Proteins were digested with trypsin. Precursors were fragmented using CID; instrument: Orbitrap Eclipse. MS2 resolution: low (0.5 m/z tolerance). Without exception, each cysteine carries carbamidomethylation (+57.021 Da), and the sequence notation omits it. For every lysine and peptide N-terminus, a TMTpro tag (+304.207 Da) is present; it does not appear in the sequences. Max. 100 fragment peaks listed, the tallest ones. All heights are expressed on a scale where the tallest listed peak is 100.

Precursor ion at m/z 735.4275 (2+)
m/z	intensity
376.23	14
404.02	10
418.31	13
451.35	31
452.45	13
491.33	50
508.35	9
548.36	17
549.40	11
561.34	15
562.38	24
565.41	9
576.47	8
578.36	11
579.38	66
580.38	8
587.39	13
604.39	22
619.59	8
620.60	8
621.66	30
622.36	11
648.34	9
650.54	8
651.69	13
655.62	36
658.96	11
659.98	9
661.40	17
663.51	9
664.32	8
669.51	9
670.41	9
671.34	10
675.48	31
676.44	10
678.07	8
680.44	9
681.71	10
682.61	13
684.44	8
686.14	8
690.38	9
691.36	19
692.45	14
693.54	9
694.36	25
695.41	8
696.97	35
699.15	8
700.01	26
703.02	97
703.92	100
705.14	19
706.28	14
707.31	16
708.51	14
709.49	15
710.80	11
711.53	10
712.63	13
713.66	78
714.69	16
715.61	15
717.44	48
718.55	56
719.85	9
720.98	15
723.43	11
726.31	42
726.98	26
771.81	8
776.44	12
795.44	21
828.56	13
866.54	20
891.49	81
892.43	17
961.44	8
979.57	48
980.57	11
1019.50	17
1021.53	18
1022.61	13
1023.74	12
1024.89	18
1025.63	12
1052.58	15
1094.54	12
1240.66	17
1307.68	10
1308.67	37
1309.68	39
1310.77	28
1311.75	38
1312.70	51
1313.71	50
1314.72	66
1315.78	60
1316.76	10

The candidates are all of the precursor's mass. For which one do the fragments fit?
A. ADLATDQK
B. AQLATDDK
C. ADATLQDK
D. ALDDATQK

A

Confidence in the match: 99%
Matched peaks: 376.23: b1, 451.35: y1, 452.45: y1+i, 491.33: b2, 562.38: y2-NH3, 576.47: a3, 579.38: y2, 580.38: y2+i, 604.39: b3, 675.48: b4, 694.36: y3, 695.41: y3+i, 726.31: p-H2O(2+), 776.44: b5, 795.44: y4, 866.54: y5, 891.49: b6, 892.43: b6+i, 961.44: y6-H2O, 979.57: y6, 980.57: y6+i, 1019.50: b7, 1094.54: y7